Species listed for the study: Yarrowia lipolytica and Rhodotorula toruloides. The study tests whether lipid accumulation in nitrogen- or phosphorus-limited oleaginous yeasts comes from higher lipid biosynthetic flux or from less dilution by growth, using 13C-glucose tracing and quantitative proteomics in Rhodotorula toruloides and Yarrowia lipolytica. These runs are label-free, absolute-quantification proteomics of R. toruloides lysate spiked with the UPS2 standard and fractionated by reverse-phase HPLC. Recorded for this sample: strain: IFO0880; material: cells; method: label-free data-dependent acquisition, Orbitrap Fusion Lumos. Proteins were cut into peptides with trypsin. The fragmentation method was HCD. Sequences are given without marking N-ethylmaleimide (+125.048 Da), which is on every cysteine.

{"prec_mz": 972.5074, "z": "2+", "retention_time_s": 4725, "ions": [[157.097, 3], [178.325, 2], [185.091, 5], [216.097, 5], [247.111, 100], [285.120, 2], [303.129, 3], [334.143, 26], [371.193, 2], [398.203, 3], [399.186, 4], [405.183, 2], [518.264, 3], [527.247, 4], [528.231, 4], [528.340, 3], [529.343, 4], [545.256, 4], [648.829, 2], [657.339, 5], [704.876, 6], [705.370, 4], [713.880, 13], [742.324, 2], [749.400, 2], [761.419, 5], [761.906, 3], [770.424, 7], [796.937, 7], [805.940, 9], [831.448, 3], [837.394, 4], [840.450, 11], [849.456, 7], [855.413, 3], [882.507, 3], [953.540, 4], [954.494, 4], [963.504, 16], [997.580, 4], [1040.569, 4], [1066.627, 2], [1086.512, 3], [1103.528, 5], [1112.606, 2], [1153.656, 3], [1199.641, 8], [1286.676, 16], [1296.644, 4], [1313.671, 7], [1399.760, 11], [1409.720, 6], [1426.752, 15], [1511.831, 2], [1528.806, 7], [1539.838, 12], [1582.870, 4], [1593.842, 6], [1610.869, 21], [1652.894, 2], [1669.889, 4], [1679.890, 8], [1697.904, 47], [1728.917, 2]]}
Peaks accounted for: 157.10 -> int(SP-CO), 185.09 -> int(SP), 216.10 -> b2, 247.11 -> y2, 285.12 -> b3-H2O, 303.13 -> b3, 334.14 -> y3, 398.20 -> b4-H2O, 399.19 -> b4-NH3, 405.18 -> y4, 518.26 -> y5, 527.25 -> b5-H2O, 528.23 -> b5-NH3, 545.26 -> b5, 648.83 -> b12-NH3++, 657.34 -> b12++, 704.88 -> b13-H2O++, 705.37 -> b13-NH3++, 713.88 -> b13++, 761.42 -> b14-H2O++, 761.91 -> b14-NH3++, 770.42 -> b14++, 796.94 -> b15-H2O++, 805.94 -> b15++, 840.45 -> b16-H2O++, 849.46 -> b16++, 963.50 -> precursor-H2O++, 997.58 -> y9, 1086.51 -> b10-NH3, 1103.53 -> b10, 1112.61 -> y10, 1199.64 -> y11, 1286.68 -> y12, 1296.64 -> b12-NH3, 1313.67 -> b12, 1399.76 -> y13, 1409.72 -> b13-NH3, 1426.75 -> b13, 1511.83 -> a14, 1528.81 -> y14, 1539.84 -> b14, 1582.87 -> a15, 1593.84 -> b15-NH3, 1610.87 -> b15, 1679.89 -> b16-H2O, 1697.90 -> b16, 1728.92 -> y16
Suggested sequence: QSSLELSSDRPIILASPM (99%)
PTMs: none; Molecular formula: C83H142N22O29S; Calculated monoisotopic mass: 1943.0034 Da; Cleavages seen: 14 of 17; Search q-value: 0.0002; Precursor neutral mass: 1943.000 Da; Order not shown by the fragments: Q1-S2, P11-I12, P17-M18